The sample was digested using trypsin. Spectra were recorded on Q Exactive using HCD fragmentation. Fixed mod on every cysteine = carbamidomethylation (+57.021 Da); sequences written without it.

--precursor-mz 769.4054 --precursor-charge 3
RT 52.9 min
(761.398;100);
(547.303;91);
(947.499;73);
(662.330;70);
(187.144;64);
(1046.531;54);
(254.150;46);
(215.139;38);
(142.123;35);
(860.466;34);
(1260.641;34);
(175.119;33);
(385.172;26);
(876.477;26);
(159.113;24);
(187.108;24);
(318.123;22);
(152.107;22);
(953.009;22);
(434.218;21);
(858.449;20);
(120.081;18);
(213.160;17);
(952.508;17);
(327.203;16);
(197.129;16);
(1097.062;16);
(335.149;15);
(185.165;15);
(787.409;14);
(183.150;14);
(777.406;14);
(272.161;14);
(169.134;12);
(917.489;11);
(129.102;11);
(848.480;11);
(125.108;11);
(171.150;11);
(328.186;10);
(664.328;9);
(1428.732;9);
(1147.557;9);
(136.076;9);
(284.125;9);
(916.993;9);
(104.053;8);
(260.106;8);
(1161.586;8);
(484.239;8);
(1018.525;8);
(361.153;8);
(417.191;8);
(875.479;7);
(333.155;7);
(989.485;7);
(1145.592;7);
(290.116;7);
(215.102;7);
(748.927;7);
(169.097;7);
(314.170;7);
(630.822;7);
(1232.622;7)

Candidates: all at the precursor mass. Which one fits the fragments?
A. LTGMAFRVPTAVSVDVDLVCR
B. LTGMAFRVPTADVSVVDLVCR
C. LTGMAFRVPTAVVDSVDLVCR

LTGMAFRVPTADVSVVDLVCR, labeled B. Matching the b and y ions to the spectrum gives 17 for A, 20 for B and 17 for C.

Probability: 0.99
What each peak is: {"761.398": "y_6", "547.303": "y_4", "947.499": "y_8", "662.330": "y_5", "187.144": "a_2", "1046.531": "y_19^2+", "254.150": "b_3-18", "215.139": "b_2", "860.466": "y_7", "1260.641": "b_12", "175.119": "y_1", "385.172": "internal PTAD", "876.477": "b_8", "159.113": "internal VS-28", "187.108": "internal VS", "318.123": "y_2-17", "953.009": "y_17^2+ isotope", "434.218": "y_3", "120.081": "imm F", "213.160": "internal LV", "952.508": "y_17^2+", "197.129": "b_2-18", "1097.062": "y_20^2+", "335.149": "y_2", "185.165": "internal LV-28", "777.406": "b_7", "272.161": "b_3", "917.489": "y_16^2+ isotope", "848.480": "a_8", "328.186": "internal VDL", "1428.732": "b_14-18", "916.993": "y_16^2+", "104.053": "imm M", "260.106": "internal VC", "1161.586": "y_10", "484.239": "internal PTADV", "361.153": "internal TGMA", "417.191": "y_3-17", "290.116": "internal TGM", "215.102": "internal DV", "169.097": "internal VS-18", "314.170": "internal VVD", "630.822": "b_12^2+", "1232.622": "y_11"}